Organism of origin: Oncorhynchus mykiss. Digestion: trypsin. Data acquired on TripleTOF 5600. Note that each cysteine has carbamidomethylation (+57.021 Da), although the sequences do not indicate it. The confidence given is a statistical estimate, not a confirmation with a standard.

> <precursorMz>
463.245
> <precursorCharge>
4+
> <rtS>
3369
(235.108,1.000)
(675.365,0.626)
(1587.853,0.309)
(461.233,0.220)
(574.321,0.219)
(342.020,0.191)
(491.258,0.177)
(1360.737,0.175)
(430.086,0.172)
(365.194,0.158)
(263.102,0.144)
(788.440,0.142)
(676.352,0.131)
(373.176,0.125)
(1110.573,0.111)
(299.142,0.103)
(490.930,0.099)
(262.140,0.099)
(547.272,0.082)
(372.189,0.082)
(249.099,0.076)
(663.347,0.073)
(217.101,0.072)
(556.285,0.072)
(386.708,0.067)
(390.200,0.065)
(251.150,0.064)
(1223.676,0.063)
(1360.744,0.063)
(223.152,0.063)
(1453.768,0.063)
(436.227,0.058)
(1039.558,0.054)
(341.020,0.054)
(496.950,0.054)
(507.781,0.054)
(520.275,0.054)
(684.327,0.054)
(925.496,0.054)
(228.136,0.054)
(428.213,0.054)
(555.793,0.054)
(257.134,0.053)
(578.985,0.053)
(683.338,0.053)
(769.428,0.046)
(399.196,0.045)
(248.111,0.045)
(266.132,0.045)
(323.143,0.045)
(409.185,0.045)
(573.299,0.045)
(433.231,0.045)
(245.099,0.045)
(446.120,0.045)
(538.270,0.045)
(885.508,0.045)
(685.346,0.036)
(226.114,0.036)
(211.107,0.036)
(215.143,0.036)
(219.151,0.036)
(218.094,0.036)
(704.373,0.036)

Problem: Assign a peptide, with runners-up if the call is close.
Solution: DFVQHLANHLTLAQDK, probability 0.99

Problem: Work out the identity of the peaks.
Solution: 262.140 is y2 +DK | 390.200 is y3 +Q | 461.233 is y4 +A | 574.321 is y5 +L | 675.365 is y6 +T | 788.440 is y7 +L | 925.496 is y8 +H | 1039.558 is y9 +N | 520.275 is y9(2+) | 1110.573 is y10 +A | 555.793 is y10(2+) | 1223.676 is y11 +L | 1360.737 is y12 +H | 1587.853 is y14 +VQ | 578.985 is y15(3+) +F | 263.102 is b2 +DF | 372.189 is y3-18 | 373.176 is y3-17 | 235.108 is a2 | 228.136 is internal-VQ | 251.150 is internal-HL | 323.143 is internal-ANH | 365.194 is internal-VQH | 428.213 is internal-LAQD | 436.227 is internal-HLAN